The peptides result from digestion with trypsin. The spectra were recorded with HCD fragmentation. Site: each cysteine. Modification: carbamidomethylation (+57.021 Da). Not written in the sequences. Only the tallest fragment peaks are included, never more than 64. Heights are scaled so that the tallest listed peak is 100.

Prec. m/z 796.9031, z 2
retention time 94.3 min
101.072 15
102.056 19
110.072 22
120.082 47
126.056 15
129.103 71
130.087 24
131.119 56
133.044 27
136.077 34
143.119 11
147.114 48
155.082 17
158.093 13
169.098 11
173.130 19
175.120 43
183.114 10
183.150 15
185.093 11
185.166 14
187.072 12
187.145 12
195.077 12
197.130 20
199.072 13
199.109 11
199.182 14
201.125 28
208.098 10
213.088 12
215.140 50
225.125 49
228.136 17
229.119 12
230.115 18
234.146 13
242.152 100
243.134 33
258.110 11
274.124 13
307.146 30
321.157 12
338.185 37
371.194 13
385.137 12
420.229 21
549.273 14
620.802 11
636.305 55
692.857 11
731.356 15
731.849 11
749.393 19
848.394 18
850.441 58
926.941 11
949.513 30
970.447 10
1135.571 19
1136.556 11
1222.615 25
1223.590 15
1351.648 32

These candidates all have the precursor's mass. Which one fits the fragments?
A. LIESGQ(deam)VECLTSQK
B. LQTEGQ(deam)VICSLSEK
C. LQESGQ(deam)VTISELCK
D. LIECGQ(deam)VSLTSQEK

LQESGQ(deam)VTISELCK, option C. For the b and y ions, the match counts are 1 for A, 3 for B, 13 for C and 1 for D.

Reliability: very strong
Fragment annotation: Imm-Q 101.072, Imm-E 102.056, y1-H2O 129.103, y1-NH3 130.087, Imm-C(cam) 133.044, y1 147.114, b2-NH3 225.125, b2 242.152, y2 307.146, b3 371.194, y3 420.229, y4 549.273, y5 636.305, y13-H2O++ 731.356, y13-NH3++ 731.849, y6 749.393, y7 850.441, y8 949.513, y10 1135.571, y11 1222.615, y12 1351.648